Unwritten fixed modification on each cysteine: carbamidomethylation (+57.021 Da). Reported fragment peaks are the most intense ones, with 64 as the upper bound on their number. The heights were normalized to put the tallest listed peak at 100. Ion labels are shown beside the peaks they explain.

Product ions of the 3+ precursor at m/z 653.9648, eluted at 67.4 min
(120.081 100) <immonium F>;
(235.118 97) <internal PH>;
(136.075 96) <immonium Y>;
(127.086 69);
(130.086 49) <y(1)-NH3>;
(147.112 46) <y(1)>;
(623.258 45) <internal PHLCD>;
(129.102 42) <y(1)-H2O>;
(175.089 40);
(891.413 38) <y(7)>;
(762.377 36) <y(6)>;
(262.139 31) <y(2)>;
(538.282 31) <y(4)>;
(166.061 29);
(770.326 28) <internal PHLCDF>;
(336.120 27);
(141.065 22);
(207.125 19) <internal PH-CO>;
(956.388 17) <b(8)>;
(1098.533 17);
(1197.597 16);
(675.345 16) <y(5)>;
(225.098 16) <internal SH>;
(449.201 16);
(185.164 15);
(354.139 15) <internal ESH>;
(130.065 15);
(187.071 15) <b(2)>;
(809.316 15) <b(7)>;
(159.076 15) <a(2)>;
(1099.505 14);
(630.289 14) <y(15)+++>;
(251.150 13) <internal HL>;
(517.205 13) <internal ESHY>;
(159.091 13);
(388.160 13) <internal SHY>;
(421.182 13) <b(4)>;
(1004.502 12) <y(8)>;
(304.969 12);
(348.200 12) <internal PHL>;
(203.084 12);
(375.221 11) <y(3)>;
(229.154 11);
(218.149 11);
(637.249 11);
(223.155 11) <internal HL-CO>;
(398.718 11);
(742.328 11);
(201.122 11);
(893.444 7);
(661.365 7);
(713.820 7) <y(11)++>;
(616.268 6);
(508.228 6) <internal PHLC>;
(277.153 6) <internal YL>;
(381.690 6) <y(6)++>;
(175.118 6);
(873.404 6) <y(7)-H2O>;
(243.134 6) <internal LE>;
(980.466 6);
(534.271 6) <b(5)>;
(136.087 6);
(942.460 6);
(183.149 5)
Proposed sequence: ADPHLCDFLESHYLDK
P(correct): 0.99
Modifications: only the fixed ones
Formula: C87H126N22O28S
Calculated monoisotopic mass: 1958.8833 Da
Error: -5.4 ppm
Matched intensity: 68%
Cleavages seen: 13 of 15
Order taken from the database: P3-H4, C6-D7

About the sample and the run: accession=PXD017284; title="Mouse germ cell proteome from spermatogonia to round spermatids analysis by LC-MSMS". The sample is from Mus musculus. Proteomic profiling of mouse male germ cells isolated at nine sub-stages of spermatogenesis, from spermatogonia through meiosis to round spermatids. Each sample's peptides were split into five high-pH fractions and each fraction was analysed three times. Experimental condition: material: male germ cells; fraction: fraction 1. The enzyme used for digestion was trypsin. Instrument used: Q Exactive HF. Fragmentation used: HCD.